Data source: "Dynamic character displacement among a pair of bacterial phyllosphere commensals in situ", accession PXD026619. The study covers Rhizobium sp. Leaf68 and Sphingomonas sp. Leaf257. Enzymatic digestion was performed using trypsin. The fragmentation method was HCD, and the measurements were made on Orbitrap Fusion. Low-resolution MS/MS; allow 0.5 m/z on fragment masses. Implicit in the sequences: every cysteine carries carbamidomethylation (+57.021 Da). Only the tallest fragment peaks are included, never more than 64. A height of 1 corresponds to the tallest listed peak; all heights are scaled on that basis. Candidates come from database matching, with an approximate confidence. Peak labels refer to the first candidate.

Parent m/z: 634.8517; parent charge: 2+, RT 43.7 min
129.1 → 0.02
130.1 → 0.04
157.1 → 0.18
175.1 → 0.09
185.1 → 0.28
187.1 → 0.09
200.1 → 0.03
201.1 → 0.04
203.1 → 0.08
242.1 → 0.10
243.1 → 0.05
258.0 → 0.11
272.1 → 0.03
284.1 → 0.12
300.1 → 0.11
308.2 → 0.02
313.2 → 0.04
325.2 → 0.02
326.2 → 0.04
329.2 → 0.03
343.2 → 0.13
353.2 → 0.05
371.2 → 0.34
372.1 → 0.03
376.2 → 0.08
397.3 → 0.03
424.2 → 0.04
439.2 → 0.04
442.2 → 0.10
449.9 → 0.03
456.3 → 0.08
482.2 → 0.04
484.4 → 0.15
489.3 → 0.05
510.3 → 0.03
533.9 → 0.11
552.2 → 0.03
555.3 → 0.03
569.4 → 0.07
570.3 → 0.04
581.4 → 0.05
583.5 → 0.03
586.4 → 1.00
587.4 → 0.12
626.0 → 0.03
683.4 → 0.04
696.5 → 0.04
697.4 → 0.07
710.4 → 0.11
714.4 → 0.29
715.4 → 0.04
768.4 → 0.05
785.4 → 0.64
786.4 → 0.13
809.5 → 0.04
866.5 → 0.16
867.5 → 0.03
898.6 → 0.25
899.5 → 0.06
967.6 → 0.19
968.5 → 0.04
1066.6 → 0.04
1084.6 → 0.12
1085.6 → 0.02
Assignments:
* 175.1 = y1
* 376.2 = y3
* 489.3 = y4
* 586.4 = y5
* 714.4 = y6
* 785.4 = y7
* 898.6 = y8
* 449.9 = y8^2
* 1084.6 = y10
* 185.1 = b2
* 242.1 = b3
* 371.2 = b4
* 484.4 = b5
* 555.3 = b6
* 683.4 = b7
* 272.1 = y2-17
* 696.5 = y6-18
* 697.4 = y6-17
* 768.4 = y7-17
* 533.9 = y10-18^2
* 353.2 = b4-18
* 343.2 = a4
* 456.3 = a5
* 157.1 = a2 or y1-18
* 626.0 = precursor-18^2
* 372.1 = b4 isotope
* 587.4 = y5 isotope
* 715.4 = y6 isotope
* 786.4 = y7 isotope
* 899.5 = y8 isotope
* 1085.6 = y10 isotope
Sequence: LAGEIAQPISNR (prob. 50%); or LAGEIAQPLSNR (prob. 50%)